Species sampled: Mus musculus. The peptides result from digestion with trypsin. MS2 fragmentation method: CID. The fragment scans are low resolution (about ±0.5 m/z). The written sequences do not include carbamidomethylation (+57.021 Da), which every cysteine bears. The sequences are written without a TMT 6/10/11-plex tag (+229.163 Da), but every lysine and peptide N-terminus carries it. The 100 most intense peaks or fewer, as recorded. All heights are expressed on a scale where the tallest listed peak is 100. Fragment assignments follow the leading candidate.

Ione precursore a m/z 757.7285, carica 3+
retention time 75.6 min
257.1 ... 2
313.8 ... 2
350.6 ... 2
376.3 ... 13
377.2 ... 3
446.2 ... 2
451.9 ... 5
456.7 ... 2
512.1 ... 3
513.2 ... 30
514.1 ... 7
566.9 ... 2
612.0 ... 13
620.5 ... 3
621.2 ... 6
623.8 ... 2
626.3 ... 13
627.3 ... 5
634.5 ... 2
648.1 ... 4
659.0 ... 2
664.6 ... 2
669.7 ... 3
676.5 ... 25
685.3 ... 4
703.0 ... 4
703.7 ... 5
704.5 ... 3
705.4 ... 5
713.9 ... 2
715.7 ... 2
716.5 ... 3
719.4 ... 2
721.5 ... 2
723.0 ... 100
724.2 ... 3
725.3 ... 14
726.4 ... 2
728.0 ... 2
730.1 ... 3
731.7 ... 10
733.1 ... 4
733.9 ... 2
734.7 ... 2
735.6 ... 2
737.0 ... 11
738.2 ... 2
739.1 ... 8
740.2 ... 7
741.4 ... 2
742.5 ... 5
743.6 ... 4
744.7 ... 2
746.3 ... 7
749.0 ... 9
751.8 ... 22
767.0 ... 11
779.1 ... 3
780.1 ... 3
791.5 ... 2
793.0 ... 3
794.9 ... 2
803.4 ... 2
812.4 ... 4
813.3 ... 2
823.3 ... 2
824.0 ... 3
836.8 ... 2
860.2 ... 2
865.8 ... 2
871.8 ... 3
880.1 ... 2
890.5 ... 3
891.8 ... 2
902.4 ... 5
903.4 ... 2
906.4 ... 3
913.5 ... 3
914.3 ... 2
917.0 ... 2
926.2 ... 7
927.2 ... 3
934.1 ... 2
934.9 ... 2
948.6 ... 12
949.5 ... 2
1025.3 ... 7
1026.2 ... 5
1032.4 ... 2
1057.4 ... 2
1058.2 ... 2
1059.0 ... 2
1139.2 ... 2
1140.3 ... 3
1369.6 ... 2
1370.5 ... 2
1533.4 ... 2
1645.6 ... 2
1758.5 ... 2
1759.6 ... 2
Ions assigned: 257.1 y2++ | 376.3 y1+ | 377.2 y1+ iso1 | 513.2 y2+ | 514.1 y2+ iso1 | 612.0 b9-H2O++ | 623.8 y8++ | 626.3 y3+ | 627.3 y3+ iso1 | 648.1 b4+ | 685.3 b10++ | 751.8 p-H2O+++ | 767.0 b11++ | 779.1 b5+ | 812.4 y11++ | 823.3 b12++ | 902.4 y5+ | 903.4 y5+ iso1 | 913.5 y13++ | 926.2 b6+ | 927.2 b6+ iso1 | 948.6 b14++ | 1025.3 b7+ | 1026.2 b7+ iso1 | 1369.6 b10+ | 1370.5 b10+ iso1 | 1645.6 b12+
Ranking:
1. TDSDMFVNTEYLIHK 0.99
PTMs: only the fixed ones
Formula: C96[13C]8H161N21[15N]2O31S
Intensity explained: 35%
Bond coverage: 10 of 14
Taxon: Mus musculus
Measured neutral mass: 2270.164 Da